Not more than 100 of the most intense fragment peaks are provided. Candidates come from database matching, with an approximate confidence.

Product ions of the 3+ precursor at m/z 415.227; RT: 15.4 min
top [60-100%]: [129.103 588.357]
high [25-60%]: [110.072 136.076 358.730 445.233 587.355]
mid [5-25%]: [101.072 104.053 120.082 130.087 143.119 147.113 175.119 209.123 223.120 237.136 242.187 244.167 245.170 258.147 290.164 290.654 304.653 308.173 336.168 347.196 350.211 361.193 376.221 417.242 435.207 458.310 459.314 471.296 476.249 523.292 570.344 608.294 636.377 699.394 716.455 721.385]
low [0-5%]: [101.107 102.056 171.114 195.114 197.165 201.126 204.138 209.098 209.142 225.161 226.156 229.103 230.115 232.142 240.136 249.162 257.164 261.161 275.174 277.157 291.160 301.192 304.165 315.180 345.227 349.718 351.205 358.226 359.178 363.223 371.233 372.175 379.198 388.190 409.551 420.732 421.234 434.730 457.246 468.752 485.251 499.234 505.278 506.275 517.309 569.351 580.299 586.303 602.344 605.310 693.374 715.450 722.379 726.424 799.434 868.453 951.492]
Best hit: HVAHYLFTQK [99%]
Calculated monoisotopic mass: 1242.6509 Da
Intensity explained: 47%
Observed mass: 1242.659 Da
Residues the ladder does not order: H1-V2
What each peak is:
* 101.07 = imm. Q
* 101.11 = imm. K
* 110.07 = imm. H
* 120.08 = imm. F
* 129.10 = y1-H2O
* 130.09 = y1-NH3
* 136.08 = imm. Y
* 147.11 = y1
* 209.14 = a2
* 223.12 = b4^2
* 237.14 = b2
* 257.16 = y2-H2O
* 258.15 = y2-NH3
* 275.17 = y2
* 290.16 = b3-H2O
* 304.65 = b5^2
* 308.17 = b3
* 361.19 = b6^2
* 376.22 = y3
* 409.55 = parent-NH3^3
* 434.73 = b7^2
* 445.23 = b4
* 468.75 = y7^2
* 476.25 = b8-H2O^2
* 485.25 = b8^2
* 505.28 = y4-H2O
* 523.29 = y4
* 580.30 = a5
* 608.29 = b5
* 636.38 = y5
* 721.39 = b6
* 799.43 = y6
* 868.45 = b7
* 951.49 = b8-H2O

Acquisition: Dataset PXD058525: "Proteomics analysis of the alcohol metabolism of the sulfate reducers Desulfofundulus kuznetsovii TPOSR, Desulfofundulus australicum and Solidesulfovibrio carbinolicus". Recorded for this sample: material: cells; genotype: wild type; treatment: electron donor: methanol; dose: 20 mM; medium: sulfate basal medium with cobalt and vitamin B12; time: mid-exponential phase. Digestion protease: trypsin. MS/MS on Orbitrap Exploris 480, fragmentation by HCD.